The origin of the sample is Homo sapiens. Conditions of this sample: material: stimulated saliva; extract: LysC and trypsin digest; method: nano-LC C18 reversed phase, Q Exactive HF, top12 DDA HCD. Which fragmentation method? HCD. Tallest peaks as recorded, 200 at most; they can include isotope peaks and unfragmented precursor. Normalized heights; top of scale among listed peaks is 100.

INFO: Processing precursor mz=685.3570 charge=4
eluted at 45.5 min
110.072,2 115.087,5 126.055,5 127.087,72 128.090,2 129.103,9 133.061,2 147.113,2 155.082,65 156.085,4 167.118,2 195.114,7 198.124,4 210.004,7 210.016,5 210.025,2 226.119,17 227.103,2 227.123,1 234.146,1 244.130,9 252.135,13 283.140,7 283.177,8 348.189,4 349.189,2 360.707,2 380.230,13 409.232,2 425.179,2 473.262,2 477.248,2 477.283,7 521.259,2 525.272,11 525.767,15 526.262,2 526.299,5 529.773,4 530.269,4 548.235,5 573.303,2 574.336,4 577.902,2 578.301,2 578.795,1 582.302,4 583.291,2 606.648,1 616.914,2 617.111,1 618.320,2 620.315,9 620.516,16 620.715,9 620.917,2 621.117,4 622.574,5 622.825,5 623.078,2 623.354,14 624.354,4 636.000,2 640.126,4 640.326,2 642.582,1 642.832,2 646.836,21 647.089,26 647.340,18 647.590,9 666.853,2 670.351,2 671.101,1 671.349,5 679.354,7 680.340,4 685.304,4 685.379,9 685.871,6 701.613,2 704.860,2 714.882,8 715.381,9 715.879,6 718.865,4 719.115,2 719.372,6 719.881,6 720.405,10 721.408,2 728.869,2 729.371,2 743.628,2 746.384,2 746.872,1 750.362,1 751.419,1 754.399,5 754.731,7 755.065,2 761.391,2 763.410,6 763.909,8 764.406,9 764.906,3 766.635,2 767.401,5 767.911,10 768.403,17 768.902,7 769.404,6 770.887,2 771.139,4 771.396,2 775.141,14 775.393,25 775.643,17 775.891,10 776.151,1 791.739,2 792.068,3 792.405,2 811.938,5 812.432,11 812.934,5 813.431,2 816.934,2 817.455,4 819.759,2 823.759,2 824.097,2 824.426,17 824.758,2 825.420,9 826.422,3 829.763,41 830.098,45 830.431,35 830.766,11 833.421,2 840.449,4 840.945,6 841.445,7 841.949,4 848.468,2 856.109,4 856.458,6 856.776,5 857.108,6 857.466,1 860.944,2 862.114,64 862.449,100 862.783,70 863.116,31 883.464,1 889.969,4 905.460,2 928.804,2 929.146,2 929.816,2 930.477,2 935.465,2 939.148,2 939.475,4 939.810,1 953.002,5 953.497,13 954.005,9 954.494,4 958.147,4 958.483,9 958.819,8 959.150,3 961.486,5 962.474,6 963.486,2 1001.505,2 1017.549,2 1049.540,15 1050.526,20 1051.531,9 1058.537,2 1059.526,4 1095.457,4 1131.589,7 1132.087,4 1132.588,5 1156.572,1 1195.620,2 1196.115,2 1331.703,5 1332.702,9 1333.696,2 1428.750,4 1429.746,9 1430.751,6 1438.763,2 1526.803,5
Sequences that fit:
  GPPPQGGNKPQ(deam)GPPPPGKPQGPPPQGGSK (prob. 55%)
  GPPPQGGNKPQGPPPPGKPQ(deam)GPPPQGGSK (prob. 30%)
  GPPPQGGN(deam)KPQGPPPPGKPQGPPPQGGSK (prob. 10%)
The fragments leave the site open.
From protein: Basic salivary proline-rich protein 2 (PRB2, P02812)
Protein's organism: Homo sapiens
Neutral mass: 2737.399 Da
Peak annotations for the leading candidate: 862.449 (y(27)³⁺ iso1) | 127.087 (a(2)) | 862.783 (y(27)³⁺ iso2) | 155.082 (b(2)) | 862.114 (y(27)³⁺) | 830.098 (y(26)³⁺ iso1) | 829.763 (y(26)³⁺) | 830.431 (y(26)³⁺ iso2) | 863.116 (y(27)³⁺ iso3) | 647.089 (y(27)⁴⁺ iso1) | 646.836 (y(27)⁴⁺) | 647.340 (y(27)⁴⁺ iso2) | 226.119 (int PQ) | 824.426 (y(9)) | 1049.540 (y(11)) | 380.230 (int PPGK) | 953.497 (y(20)²⁺) | 252.135 (b(3)) | 830.766 (y(26)³⁺ iso3) | 525.272 (y(11)²⁺) | 129.103 (y(1)-H2O) | 715.381 (y(15)²⁺ iso1) | 764.406 (y(16)²⁺ iso2) | 647.590 (y(27)⁴⁺ iso3) | 954.005 (y(20)²⁺ iso1) | 283.177 (int PGK) | 763.909 (y(16)²⁺ iso1) | 714.882 (y(15)²⁺) | 195.114 (int PP) | 477.283 (int PPPGK) | 1131.589 (y(24)²⁺) | 283.140 (int PQG) | 841.445 (y(18)²⁺ iso2) | 763.410 (y(16)²⁺) | 840.945 (y(18)²⁺ iso1) | 715.879 (y(15)²⁺ iso2) | 767.401 (y(8)) | 622.825 (y(26)⁴⁺ iso1) | 1132.588 (y(24)²⁺ iso2) | 622.574 (y(26)⁴⁺) | 1331.703 (y(14)) | 754.399 (y(16)-H2O²⁺) | 811.938 (y(17)²⁺) | 1428.750 (y(15)) | 1059.526 (b(11)) | 840.449 (y(18)²⁺) | 198.124 (int PQ-CO) | 1132.087 (y(24)²⁺ iso1) | 348.189 (y(4)) | 841.949 (y(18)²⁺ iso3) | 582.302 (int PQGGNK) | 156.085 (b(2) iso1) | 574.336 (int PPPPGK) | 764.906 (y(16)²⁺ iso3) | 1017.549 (y(21)²⁺) | 670.351 (y(7)) | 128.090 (a(2) iso1) | 623.078 (y(26)⁴⁺ iso2) | 521.259 (b(11)-H2O²⁺) | 833.421 (b(9)) | 167.118 (int PP-CO) | 147.113 (y(1)) | 636.000 (y(20)³⁺) | 477.248 (b(5)) | 1196.115 (y(25)²⁺ iso1) | 935.465 (y(10)-NH3) | 930.477 (b(10)) | 349.189 (int GPPP) | 227.103 (int PQ(deam)) | 1195.620 (y(25)²⁺) | 573.303 (y(6)) | 234.146 (y(2)) | 671.101 (y(28)⁴⁺) | 227.123 (int PQ iso1)